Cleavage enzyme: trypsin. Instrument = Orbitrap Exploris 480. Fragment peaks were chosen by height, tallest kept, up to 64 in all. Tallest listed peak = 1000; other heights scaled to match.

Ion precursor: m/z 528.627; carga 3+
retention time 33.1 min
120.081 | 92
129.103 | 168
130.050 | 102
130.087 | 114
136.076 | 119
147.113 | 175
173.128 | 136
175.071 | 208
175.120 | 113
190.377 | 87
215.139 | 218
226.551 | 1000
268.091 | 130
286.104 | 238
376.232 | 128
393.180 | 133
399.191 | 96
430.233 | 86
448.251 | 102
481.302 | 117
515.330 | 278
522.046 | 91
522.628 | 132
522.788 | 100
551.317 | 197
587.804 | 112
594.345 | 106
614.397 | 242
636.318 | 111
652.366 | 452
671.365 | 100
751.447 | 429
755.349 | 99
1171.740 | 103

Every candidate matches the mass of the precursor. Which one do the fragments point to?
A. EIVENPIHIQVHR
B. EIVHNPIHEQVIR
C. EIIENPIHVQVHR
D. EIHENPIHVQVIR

D, namely EIHENPIHVQVIR. Matched ions (b and y): 2 for A, 3 for B, 2 for C and 7 for D.

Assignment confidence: 99%
Marked peaks:
175.120 → y1
215.139 → a2
376.232 → y6++
481.302 → y8++
515.330 → y4
522.628 → p-H2O+++
614.397 → y5
671.365 → y11++
751.447 → y6